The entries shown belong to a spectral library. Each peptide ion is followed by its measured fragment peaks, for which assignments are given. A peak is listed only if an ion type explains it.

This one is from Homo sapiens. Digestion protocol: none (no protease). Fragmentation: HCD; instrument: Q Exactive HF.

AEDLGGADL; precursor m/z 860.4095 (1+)
86.10=24 "immonium L/I"
102.06=3 "immonium E"
132.10=5 "y1"
173.09=9 "a2"
186.09=15 "internal GGA"
201.09=29 "b2"
228.14=6 "internal LGG"
229.12=10 "y2-H2O"
244.10=8 "internal GAD"
247.13=22 "y2"
286.14=10 "internal DLG"
299.17=8 "internal LGGA"
301.12=41 "internal GGAD"
316.12=100 "b3"
318.17=3 "y3"
343.16=9 "internal DLGG"
357.18=8 "y4-H2O"
401.21=21 "a4"
414.20=32 "y5-H2O"
429.20=8 "b4"
432.21=11 "y5"
458.23=5 "a5"
486.22=7 "b5"
515.25=3 "a6"
525.23=6 "b6-H2O"
543.24=8 "b6"
545.30=5 "y6"
586.29=4 "a7"
596.27=6 "b7-H2O"
614.28=7 "b7"
729.31=4 "b8"
Confidence: high

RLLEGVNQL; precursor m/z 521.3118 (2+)
72.08=84 "immonium V"
84.05=19 "immonium E-H2O"
86.10=100 "immonium L/I"
87.06=25 "immonium N"
101.07=27 "immonium Q"
102.06=11 "immonium E"
112.09=3 "immonium R-NH3"
129.10=31 "internal GV-CO"
132.10=36 "y1"
157.10=7 "internal GV"
242.15=24 "y2-H2O"
243.11=19 "internal NQ"
243.14=39 "y2-NH3"
260.16=9 "y2"
270.19=4 "b2"
271.14=4 "internal GVN"
285.18=4 "b5^2"
334.71=4 "b6^2"
355.28=3 "a3"
357.18=11 "y3-NH3"
374.21=4 "y3"
383.28=18 "b3"
391.73=4 "b7^2"
447.25=4 "b8-NH3^2"
455.76=12 "b8^2"
484.33=3 "a4"
512.32=26 "b4"
512.80=5 "precursor-NH3^2"
551.33=7 "b5-H2O"
569.35=76 "b5"
640.42=39 "a6"
650.40=6 "b6-H2O"
668.41=65 "b6"
754.46=8 "a7"
765.43=3 "b7-NH3"
782.46=34 "b7"
882.53=7 "a8"
910.52=8 "b8"
Confidence: high